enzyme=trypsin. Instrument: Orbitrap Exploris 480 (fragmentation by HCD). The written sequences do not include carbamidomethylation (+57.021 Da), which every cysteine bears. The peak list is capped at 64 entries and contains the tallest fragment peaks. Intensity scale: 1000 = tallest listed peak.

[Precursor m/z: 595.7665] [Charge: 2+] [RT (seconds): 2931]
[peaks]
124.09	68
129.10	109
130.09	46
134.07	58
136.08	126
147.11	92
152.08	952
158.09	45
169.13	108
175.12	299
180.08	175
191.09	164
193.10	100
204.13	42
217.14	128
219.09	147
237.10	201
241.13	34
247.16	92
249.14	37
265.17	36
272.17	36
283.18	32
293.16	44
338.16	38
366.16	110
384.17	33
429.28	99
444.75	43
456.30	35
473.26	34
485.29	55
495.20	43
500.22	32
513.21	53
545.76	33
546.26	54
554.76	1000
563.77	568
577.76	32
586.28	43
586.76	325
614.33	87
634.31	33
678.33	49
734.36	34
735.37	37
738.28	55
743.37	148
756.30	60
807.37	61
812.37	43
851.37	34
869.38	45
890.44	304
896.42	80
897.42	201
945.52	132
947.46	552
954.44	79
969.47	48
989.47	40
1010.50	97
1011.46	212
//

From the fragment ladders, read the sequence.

The precursor sits at m/z 595.7665 with charge 2+, so the neutral mass is 1189.518 Da.

y series, reading in from the C-terminus, initial value water plus a proton (19.018):
y1 175.12: +156.10 = R
y? 678.33: +503.21 = a gap, not read here
y? 807.37: +129.04 = E
y? 954.44: +147.07 = F
y? 1011.46: +57.02 = G
Delta (MH+ - last y): 179.07 = H with the terminal +42.01

We read the b series from the N-terminus, starting from a proton (1.007):
b1 180.08: +179.07 = H with the terminal +42.01
b2 237.10: +57.02 = G
b3 384.17: +147.07 = F
b4 513.21: +129.04 = E
b6 756.30: +243.09 = a mass that would fit D + Q, or E + N, or G + W
b7 869.38: +113.08 = L/I
Going from the last b ion to the whole peptide (MH+ minus water): 303.14 = a mass that would fit M(+15.99) + R

From b 869.38, y 175.12 and the neutral mass: 147.03 = M(+15.99)

That gives [Acetyl]-HGFE[gap 243.09]LM[Oxidation]R; these steps do not settle the rest. Leu and Ile weigh the same, so both are written L.

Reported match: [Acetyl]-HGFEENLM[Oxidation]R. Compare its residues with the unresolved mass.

243.09 = EN (calculated 243.086)
Calculated mass 1189.519 Da; observed 1189.518 Da.

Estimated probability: 0.85
Matched peaks: a1 152.08; y1-NH3 158.09; y1 175.12; b1 180.08; b2-H2O 219.09; b2 237.10; b3-H2O 366.16; b3 384.17; b4-H2O 495.20; b4 513.21; precursor-CH4SO^2+ 563.77; precursor-H2O^2+ 586.76; y5 678.33; b6-H2O 738.28; y6-CH4SO 743.37; b6 756.30; y6 807.37; b7-H2O 851.37; b7 869.38; y7-CH4SO 890.44; y8-CH4SO 947.46; y7 954.44; y8 1011.46